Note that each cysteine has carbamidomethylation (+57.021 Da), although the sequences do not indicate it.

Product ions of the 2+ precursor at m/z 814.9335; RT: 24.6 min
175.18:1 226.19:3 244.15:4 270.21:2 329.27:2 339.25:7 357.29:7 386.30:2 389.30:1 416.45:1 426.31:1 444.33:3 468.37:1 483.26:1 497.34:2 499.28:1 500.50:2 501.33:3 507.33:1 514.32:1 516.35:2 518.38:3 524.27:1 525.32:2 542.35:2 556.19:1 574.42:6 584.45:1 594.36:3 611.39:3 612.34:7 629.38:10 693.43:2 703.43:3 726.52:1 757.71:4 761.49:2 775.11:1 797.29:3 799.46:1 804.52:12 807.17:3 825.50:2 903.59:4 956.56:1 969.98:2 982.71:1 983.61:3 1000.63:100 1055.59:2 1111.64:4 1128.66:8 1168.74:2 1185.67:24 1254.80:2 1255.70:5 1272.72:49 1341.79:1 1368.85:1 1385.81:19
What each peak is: 1000.63 -> y9, 1272.72 -> y12, 1185.67 -> y11, 1385.81 -> y13, 804.52 -> y7, 629.38 -> b6, 1128.66 -> y10, 612.34 -> b6-NH3, 339.25 -> b3-H2O, 357.29 -> b3, 574.42 -> y5, 1255.70 -> y12-NH3, 757.71 -> y14++, 244.15 -> b2, 903.59 -> y8, 1111.64 -> y10-NH3, 226.19 -> b2-H2O, 983.61 -> y9-NH3, 703.43 -> y6, 444.33 -> b4, 501.33 -> b5, 611.39 -> b6-H2O, 1168.74 -> y11-NH3, 825.50 -> b8, 693.43 -> y13++, 1055.59 -> b10, 175.18 -> y1, 389.30 -> y3
What it could be:
* DKLSGQPVTEGQTIR [firm, 99%]
Modifications: none
Elemental formula: C68H117N21O25
Calculated monoisotopic mass: 1627.8529 Da
Error: -0.3 ppm
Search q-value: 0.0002

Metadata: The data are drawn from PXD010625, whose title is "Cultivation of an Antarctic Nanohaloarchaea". Enzyme: trypsin. The instrument in this experiment was Orbitrap Fusion Lumos. Low-resolution MS/MS; allow 0.5 m/z on fragment masses.